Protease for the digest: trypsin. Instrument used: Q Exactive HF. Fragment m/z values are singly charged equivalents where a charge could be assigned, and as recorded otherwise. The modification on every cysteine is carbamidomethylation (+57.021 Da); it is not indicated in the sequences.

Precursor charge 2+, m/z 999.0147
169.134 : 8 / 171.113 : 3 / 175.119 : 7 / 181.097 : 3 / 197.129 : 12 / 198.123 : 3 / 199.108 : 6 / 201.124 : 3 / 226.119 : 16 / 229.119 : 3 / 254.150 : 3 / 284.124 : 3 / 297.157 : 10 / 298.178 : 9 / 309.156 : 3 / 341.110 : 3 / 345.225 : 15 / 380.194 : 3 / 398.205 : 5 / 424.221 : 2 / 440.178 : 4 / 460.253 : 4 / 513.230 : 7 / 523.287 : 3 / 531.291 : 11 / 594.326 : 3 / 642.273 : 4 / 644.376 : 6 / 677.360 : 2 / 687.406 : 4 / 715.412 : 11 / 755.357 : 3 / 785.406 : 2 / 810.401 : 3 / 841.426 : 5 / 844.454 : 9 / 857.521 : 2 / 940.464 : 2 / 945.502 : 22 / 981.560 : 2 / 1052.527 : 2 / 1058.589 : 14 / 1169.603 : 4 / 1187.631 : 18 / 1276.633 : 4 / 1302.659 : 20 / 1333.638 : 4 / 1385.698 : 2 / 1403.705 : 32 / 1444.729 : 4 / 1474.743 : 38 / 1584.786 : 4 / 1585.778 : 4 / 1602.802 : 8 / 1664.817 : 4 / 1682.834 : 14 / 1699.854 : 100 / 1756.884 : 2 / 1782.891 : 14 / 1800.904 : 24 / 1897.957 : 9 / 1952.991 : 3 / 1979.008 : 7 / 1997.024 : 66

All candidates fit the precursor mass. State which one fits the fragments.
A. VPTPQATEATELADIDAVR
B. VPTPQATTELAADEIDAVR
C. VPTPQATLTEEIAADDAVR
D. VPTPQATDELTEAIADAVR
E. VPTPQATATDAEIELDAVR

D (VPTPQATDELTEAIADAVR). Matched b and y ion counts: 14 for A, 14 for B, 14 for C, 23 for D and 14 for E.

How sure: almost certain, 99%
Ions assigned: 169.134 (a2), 171.113 (int. AV), 175.119 (y1), 181.097 (int. PT-H2O), 197.129 (b2), 198.123 (int. PQ-CO), 199.108 (int. PT), 226.119 (int. PQ), 297.157 (int. PQA), 298.178 (b3), 345.225 (y3), 398.205 (int. TPQA), 424.221 (int. PTPQ), 460.253 (y4), 513.230 (int. PQATD), 523.287 (b5), 531.291 (y5), 594.326 (b6), 642.273 (int. PQATDE), 644.376 (y6), 677.360 (b7-H2O), 715.412 (y7), 810.401 (b8), 841.426 (y16-H2O++), 844.454 (y8), 945.502 (y9), 1052.527 (b10), 1058.589 (y10), 1187.631 (y11), 1302.659 (y12), 1385.698 (y13-H2O), 1403.705 (y13), 1474.743 (y14), 1584.786 (y15-H2O), 1585.778 (y15-NH3), 1602.802 (y15), 1682.834 (y16-NH3), 1699.854 (y16), 1782.891 (y17-H2O), 1800.904 (y17), 1897.957 (y18), 1997.024 (parent)